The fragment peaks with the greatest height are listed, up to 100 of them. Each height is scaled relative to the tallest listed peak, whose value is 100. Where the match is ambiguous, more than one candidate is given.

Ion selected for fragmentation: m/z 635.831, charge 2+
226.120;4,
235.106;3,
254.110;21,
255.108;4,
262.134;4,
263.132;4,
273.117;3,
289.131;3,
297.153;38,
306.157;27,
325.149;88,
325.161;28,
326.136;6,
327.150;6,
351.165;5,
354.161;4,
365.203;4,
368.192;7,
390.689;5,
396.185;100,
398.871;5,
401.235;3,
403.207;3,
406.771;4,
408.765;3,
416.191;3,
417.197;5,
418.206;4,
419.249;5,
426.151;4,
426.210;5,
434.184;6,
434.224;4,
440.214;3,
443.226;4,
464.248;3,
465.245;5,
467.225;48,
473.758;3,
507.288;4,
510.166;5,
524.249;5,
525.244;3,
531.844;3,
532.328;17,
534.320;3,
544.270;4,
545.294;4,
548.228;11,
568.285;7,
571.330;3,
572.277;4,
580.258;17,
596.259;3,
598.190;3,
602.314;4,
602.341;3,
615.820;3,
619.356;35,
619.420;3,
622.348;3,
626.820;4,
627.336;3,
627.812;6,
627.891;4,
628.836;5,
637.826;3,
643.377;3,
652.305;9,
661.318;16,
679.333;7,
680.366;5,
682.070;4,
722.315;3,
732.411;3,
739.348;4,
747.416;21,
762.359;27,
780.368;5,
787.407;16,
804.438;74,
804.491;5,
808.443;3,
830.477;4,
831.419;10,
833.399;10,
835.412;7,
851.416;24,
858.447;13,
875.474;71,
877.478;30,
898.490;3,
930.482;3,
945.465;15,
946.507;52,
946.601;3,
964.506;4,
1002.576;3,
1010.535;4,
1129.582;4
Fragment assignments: 306.157 (y_2), 419.249 (y_3), 532.328 (y_4), 619.356 (y_5), 747.416 (y_6), 804.438 (y_7), 875.474 (y_8), 946.507 (y_9), 473.758 (y_9++), 254.110 (b_3), 325.149 (b_4), 396.185 (b_5), 467.225 (b_6), 524.249 (b_7), 652.305 (b_8), 739.348 (b_9), 289.131 (y_2-NH3), 401.235 (y_3-H2O), 602.341 (y_5-NH3), 365.203 (y_6-H2O++), 787.407 (y_7-NH3), 858.447 (y_8-NH3), 465.245 (y_9-NH3++), 722.315 (b_9-NH3), 226.120 (a_3), 297.153 (a_4), 368.192 (a_5), 626.820 (precursor-H2O++), 255.108 (GQS-H2O internal), 273.117 (GQS internal)
Matches:
1. (pyro)-QAAAAAGQSLLMR, 99%
PTMs: cyclisation to pyroglutamate on the N-terminus | Molecular formula: C53H91N17O17S | Calculated monoisotopic mass: 1269.6500 Da | Matched intensity: 62% | Cleavages seen: 9 of 12 | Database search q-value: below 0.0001 | Neutral mass: 1269.647 Da | Residues the ladder does not order: Q1-A3, M12-R13

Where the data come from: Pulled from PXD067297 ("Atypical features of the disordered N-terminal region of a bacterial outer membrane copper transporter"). The sample is from Caulobacter vibrioides NA1000. Sample conditions: strain: NA1000; medium: PYE. Cleavage enzyme: trypsin. Acquisition instrument: timsTOF Pro.